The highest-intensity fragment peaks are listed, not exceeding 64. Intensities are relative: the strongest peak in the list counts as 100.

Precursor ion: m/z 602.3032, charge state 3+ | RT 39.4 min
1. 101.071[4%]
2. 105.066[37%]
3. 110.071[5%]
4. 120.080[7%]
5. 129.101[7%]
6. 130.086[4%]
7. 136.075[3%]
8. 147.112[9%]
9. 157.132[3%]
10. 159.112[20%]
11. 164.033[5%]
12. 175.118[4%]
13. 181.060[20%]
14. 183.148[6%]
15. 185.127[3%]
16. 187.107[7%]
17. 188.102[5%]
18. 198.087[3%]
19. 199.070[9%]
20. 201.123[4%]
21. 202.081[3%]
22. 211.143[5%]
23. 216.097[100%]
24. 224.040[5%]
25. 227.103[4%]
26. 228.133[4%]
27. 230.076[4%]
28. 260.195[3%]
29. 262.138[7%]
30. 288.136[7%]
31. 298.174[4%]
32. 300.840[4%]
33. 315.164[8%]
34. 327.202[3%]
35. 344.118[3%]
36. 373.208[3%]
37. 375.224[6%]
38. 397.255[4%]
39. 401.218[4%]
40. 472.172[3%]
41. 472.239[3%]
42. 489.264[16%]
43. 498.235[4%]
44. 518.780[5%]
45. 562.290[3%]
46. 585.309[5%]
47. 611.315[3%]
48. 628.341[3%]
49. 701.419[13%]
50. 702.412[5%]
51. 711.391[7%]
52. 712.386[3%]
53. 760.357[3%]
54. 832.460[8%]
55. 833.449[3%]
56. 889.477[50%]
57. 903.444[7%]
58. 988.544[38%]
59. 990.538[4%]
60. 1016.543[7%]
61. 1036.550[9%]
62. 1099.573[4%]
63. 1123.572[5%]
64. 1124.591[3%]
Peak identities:
147.11 y1 +K
260.20 y2 +L
397.26 y3 +H
711.39 y5 +WQ
1036.55 y8 +PEV
518.78 y8++
1123.57 y9 +S
562.29 y9++
230.08 b2 +ND
344.12 b3 +N
472.17 b4 +Q
129.10 y1-H2O
130.09 y1-NH3
202.08 a2
101.07 imm(Q)
110.07 imm(H)
Call: NDNQPLSPEVWQHLK
Chance of being right: 90%
Modified residues: none; Calculated mass: 1803.8904 Da; Mass error: -1.5 ppm; Backbone bonds with an ion: 9 of 14; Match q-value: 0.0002; Precursor neutral mass: 1803.888 Da

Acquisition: Peptides were generated by digestion with trypsin. Analysis was carried out on Q Exactive HF.